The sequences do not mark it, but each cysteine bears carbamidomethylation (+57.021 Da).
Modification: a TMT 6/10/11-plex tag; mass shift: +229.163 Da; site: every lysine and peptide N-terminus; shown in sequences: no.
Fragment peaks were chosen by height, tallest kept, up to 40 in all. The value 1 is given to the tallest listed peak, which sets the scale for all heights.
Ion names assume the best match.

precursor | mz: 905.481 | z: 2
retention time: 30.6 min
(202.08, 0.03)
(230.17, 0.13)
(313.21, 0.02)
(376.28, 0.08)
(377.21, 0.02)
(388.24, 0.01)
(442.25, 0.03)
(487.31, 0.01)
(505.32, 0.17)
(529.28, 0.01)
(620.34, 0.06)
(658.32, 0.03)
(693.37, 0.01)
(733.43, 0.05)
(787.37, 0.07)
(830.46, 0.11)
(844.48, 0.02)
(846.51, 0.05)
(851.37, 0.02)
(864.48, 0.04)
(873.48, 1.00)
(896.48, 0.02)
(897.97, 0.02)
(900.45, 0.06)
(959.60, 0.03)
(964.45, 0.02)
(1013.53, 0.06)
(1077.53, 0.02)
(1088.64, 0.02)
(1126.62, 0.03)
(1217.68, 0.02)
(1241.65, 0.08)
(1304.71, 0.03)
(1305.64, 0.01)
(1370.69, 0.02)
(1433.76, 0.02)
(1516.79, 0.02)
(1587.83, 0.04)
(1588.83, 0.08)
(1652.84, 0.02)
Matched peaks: 230.17 whole tag, 376.28 y1, 377.21 b1, 442.25 b2-CH4SO, 487.31 y2-H2O, 505.32 y2, 529.28 b3-CH4SO, 620.34 y3, 658.32 b4-CH4SO, 733.43 y4, 787.37 b5-CH4SO, 846.51 y5, 851.37 b5, 873.48 p-CH4SO²⁺, 896.48 p-H2O²⁺, 900.45 b6-CH4SO, 959.60 y6, 964.45 b6, 1013.53 b7-CH4SO, 1077.53 b7, 1088.64 y7, 1126.62 b8-CH4SO, 1217.68 y8, 1241.65 b9-CH4SO, 1304.71 y9, 1305.64 b9, 1370.69 b10-CH4SO, 1433.76 y10
Top candidate: M[Oxidation]ESEEIIIDEK (secure)
PTMs: oxidation on M1 | Bond coverage: 10 of 10 | Protein: S-adenosylmethionine:tRNA ribosyltransferase-isomerase (queA, A0A1Z3W2J3) | Location: 232-242 | Observed mass: 1808.947 Da | Order not shown by the fragments: none

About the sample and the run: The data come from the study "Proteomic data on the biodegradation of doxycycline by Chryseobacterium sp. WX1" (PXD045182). The sample comes from Chryseobacterium sp. P567. Experimental condition: strain: WX1; material: cells; time: 24 h; medium: doxycycline degradation medium. The proteins had been digested by trypsin. Precursors were fragmented using HCD; instrument: Orbitrap Exploris 480.